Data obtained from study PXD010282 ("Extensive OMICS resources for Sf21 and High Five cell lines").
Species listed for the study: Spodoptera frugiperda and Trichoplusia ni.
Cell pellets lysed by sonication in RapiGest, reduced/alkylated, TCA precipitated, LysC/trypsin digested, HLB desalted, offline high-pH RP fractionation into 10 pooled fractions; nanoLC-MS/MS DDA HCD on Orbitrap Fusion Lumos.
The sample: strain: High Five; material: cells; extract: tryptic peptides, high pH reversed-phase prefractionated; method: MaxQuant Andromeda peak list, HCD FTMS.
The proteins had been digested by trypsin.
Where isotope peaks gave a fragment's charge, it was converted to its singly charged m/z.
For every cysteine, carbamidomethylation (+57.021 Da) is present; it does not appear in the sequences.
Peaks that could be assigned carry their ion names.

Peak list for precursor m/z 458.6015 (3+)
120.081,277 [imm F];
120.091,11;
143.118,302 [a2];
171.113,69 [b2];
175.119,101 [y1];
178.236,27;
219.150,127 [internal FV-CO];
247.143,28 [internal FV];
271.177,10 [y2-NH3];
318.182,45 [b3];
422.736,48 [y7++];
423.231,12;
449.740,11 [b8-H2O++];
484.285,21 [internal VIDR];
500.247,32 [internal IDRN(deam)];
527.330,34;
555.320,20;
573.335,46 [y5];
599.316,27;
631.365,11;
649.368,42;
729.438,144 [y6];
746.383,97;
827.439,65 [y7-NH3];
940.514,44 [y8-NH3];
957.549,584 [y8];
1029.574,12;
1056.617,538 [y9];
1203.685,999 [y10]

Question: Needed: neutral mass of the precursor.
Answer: 1372.783 Da, the result of (m/z minus 1.00728) times 3.

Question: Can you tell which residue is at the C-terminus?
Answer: Arginine (R).

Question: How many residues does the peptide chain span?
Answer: It has 12 residues.

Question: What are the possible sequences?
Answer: GLFVIDRN(deam)GILR
Chance of being right: 95%
Runners-up: none close

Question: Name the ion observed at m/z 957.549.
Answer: The ion at m/z 957.549 is y8, corresponding to the last 8 residues (IDRNGILR), charge 1+.